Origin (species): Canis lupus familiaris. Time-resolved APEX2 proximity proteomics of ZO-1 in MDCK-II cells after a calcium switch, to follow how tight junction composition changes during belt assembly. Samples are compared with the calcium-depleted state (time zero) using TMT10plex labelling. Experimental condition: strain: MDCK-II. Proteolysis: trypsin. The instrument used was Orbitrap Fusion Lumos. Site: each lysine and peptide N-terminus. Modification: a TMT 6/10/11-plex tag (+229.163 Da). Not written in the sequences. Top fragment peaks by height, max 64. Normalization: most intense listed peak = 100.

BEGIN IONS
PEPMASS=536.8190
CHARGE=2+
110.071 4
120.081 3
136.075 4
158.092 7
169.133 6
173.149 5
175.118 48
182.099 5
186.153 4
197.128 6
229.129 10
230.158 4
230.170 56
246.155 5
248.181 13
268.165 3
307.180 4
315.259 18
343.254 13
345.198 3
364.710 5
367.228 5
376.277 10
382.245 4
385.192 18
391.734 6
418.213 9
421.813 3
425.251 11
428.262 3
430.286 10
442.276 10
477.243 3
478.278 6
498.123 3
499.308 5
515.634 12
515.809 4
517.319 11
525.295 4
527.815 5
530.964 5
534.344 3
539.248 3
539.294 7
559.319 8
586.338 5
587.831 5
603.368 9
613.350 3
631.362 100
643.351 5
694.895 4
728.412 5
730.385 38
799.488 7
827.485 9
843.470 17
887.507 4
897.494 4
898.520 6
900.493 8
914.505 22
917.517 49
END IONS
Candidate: ISSNPVAR (secure)
Modified residues: only the fixed ones
Explained intensity: 60%
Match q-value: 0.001
Fragment ions: 158.092 is y1-NH3; 169.133 is int(PV-CO); 175.118 is y1; 197.128 is int(PV); 229.129 is y2-NH3; 230.170 is cleaved tag; 246.155 is y2; 268.165 is int(PVA); 315.259 is a1; 343.254 is b1; 425.251 is y4-NH3; 430.286 is b2; 442.276 is y4; 499.308 is b3-H2O; 517.319 is b3; 527.815 is precursor-H2O²⁺; 539.294 is y5-NH3; 603.368 is a4; 613.350 is b4-H2O; 631.362 is b4; 643.351 is y6; 728.412 is b5; 730.385 is y7; 799.488 is a6; 827.485 is b6; 898.520 is b7